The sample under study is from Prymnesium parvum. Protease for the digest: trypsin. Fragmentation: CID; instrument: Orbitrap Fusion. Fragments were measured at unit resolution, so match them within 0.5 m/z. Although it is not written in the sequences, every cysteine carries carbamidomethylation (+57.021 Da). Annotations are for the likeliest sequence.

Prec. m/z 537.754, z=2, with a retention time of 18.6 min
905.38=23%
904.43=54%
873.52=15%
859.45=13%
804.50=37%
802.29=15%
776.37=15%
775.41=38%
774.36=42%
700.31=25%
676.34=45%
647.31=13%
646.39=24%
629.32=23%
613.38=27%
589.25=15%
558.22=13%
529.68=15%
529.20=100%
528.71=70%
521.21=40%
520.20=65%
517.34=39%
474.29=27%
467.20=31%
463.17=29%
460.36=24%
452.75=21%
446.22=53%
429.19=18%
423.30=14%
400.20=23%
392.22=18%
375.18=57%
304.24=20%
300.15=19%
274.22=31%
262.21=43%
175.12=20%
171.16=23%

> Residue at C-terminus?
R, that is, arginine.

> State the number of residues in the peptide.
Length: 10 residues.

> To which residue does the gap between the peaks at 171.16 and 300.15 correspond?
gap=128.99; residue=glutamate (E); residue mass=129.04

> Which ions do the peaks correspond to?
y1 +R (175.12), y2 +E (304.24), y3 +A (375.18), y4 +A (446.22), y5 +A (517.34), y6 +E (646.39), y7 +E (775.41), y8 +E (904.43), y8++ (452.75), b2 +VA (171.16), b3 +E (300.15), b4 +E (429.19), b5 +E (558.22), b6 +A (629.32), b7 +A (700.31), prec-H2O++ (528.71), y6 13C (647.31), y7 13C (776.37), y8 13C (905.38)

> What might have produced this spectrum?
VAEEEAAAER
Estimated confidence: 99%